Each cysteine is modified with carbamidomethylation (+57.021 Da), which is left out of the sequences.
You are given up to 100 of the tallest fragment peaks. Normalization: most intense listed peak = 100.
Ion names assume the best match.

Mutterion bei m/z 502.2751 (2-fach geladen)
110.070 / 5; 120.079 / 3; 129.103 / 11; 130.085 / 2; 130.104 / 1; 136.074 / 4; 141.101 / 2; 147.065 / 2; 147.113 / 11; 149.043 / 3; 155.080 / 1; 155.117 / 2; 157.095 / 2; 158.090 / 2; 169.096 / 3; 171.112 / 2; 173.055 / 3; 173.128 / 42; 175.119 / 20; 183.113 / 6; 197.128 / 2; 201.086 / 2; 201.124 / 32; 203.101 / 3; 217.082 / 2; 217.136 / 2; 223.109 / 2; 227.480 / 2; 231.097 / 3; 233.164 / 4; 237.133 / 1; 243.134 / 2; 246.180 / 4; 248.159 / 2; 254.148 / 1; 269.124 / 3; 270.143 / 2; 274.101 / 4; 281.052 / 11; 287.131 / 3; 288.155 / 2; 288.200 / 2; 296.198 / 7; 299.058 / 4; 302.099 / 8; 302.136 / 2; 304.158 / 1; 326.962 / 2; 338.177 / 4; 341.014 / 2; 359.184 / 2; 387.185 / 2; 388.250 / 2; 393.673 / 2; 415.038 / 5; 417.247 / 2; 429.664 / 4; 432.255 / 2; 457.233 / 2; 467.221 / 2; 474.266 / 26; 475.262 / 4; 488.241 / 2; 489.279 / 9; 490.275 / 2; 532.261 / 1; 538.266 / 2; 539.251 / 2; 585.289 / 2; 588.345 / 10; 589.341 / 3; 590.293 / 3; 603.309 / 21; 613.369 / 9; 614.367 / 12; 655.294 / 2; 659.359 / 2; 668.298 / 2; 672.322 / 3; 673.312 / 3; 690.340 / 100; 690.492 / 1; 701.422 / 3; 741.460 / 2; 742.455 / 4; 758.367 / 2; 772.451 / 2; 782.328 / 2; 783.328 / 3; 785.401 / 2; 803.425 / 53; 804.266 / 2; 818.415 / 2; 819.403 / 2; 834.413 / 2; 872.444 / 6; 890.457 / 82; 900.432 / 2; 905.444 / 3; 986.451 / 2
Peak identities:
175.119	y1 +R
304.158	y2 +E
417.247	y3 +I
474.266	y4 +G
603.309	y5 +E
690.340	y6 +S
803.425	y7 +I
890.457	y8 +S
201.124	b2 +IS
158.090	y1-NH3
287.131	y2-NH3
673.312	y6-NH3
872.444	y8-H2O
183.113	b2-H2O
296.198	b3-H2O
173.128	a2
171.112	internal-GI
217.082	internal-SE
243.134	internal-IE
270.143	internal-SIS-H2O
274.101	internal-SEG
288.155	internal-SIS
387.185	internal-ISEG
Putative IDs:
1. ISISEGIER 0.99
Mods: none
Calculated mass: 1002.5346 Da
Precursor error: +1.1 ppm
Intensity explained: 63%
Bond coverage: 8 of 8
Protein match: Desmoplakin (DSP, E1BKT9)
Taxon: Bos taurus
Observed mass: 1002.536 Da
Residues the ladder does not order: none

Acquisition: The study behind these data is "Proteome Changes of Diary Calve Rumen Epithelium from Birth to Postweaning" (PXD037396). Organism of origin: Bos taurus. Sample details: strain: Holstein; material: rumen epithelium. The peptides come from proteins digested with trypsin. Setup: Q Exactive HF, HCD.